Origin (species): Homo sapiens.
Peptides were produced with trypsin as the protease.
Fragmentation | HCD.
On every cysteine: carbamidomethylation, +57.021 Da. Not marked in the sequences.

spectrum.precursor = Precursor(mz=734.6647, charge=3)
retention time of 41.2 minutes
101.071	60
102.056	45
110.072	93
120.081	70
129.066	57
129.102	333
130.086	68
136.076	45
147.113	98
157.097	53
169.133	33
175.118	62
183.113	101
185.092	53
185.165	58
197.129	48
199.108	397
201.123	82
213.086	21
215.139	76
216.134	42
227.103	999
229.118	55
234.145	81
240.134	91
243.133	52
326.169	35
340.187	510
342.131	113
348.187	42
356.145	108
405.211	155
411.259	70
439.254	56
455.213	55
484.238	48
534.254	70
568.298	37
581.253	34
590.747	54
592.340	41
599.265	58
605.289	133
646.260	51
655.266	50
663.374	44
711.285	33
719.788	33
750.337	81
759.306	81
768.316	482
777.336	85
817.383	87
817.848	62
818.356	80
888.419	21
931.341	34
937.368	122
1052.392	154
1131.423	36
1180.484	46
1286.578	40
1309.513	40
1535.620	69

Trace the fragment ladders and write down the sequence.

The precursor ion at m/z 734.6647 carries charge 3+, so its neutral mass is 2200.972 Da.

From a start of water plus a proton (19.018), the y ions read from the C-terminal end:
y1 147.113: +128.095 = K
y2 234.145: +87.032 = S
y3 348.187: +114.042 = N
y4 405.211: +57.024 = G
y5 534.254: +129.043 = E
y6 605.289: +71.035 = A
y8 777.336: +172.047 = maybe D + G; order not shown
y9 937.368: +160.032 = C(+57.02)
y10 1052.392: +115.024 = D
y11 1180.484: +128.092 = K
y12 1309.513: +129.029 = E
y14 1535.620: +226.107 = maybe E + P; order not shown
Delta mass, final y ion to intact peptide (MH+): 666.36 = an unread stretch

b series, N-terminal end first, starting from the mass of a proton (1.007):
b2 229.118: +228.111 = maybe D + L/I, or E + V, or M + P; order not shown
b3 326.169: +97.051 = P
b4 455.213: +129.044 = E
b5 568.298: +113.085 = L/I

Joining the ladders at b 568.298 and y 1535.620: 99.07 = V

Putting the steps together: (228.111 Da)PELV(226.107 Da)EKDC(172.047 Da)AEGNSK. This is not a full sequence. Read L as L or I.

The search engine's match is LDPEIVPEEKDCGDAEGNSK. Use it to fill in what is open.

228.111 = LD (calculated 228.111)
226.107 = PE (calculated 226.095)
172.047 = GD (calculated 172.048)
The whole peptide comes to 2200.979 Da, against 2200.972 measured.

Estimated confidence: very high
Peak assignments:
- PEI internal, 340.187
- y14 2+, 768.316
- y1-H2O, 129.102
- y4, 405.211
- y10, 1052.392
- y6, 605.289
- y9, 937.368
- DPE internal, 342.131
- PEE internal, 356.145
- y1, 147.113
- y8, 777.336
- a2, 201.123
- y2, 234.145
- y14-H2O 2+, 759.306
- y15 2+ iso1, 818.356
- y5, 534.254
- y14, 1535.620
- y1-NH3, 130.086
- y15 2+, 817.848
- PEEKD internal, 599.265
- PEIV internal, 439.254
- b4, 455.213
- b2, 229.118
- y11 2+, 590.747
- y12-H2O 2+, 646.260
- y12 2+, 655.266
- PEEK internal, 484.238
- y11, 1180.484
- Imm-E, 102.056
- y2-H2O, 216.134
- y3, 348.187
- y12, 1309.513
- b5, 568.298
- b3, 326.169
- y13-NH3 2+, 711.285
- y13 2+, 719.788